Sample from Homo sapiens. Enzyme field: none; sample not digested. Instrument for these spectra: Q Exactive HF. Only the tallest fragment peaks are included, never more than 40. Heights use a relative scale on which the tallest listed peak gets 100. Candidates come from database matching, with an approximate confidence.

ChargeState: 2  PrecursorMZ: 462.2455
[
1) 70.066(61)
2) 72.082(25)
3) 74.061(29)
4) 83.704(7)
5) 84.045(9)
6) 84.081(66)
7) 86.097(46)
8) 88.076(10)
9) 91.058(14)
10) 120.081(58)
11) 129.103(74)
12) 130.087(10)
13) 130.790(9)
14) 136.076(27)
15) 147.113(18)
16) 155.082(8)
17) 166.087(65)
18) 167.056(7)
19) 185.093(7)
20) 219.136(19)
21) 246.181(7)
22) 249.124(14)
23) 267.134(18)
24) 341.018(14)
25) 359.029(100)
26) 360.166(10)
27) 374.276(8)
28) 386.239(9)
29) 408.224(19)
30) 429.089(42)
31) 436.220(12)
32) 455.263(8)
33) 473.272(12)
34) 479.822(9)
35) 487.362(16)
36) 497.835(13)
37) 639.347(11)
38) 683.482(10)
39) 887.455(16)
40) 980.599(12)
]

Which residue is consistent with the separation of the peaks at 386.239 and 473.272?
The interval measures 87.033 and matches serine (S), residue mass 87.032.

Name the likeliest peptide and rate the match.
{"KSAVSPSTF": 0.99}

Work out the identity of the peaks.
70.066 [imm P], 72.082 [imm V], 74.061 [imm T], 84.081 [imm K-NH3], 120.081 [imm F], 166.087 [y1+], 249.124 [y2-H2O+], 267.134 [y2+], 386.239 [b4+], 455.263 [b5-H2O+], 473.272 [b5+], 639.347 [b7-H2O+]

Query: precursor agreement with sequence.
The theoretical m/z is 462.2453, which gives an error of +0.5 ppm.

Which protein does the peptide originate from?
Lipopolysaccharide-responsive and beige-like anchor protein (LRBA, P50851), residues 1732 to 1740.

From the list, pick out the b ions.
b4 and b5.

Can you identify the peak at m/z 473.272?
m/z 473.272 is b5+: the first 5 residues (KSAVS), charge 1+.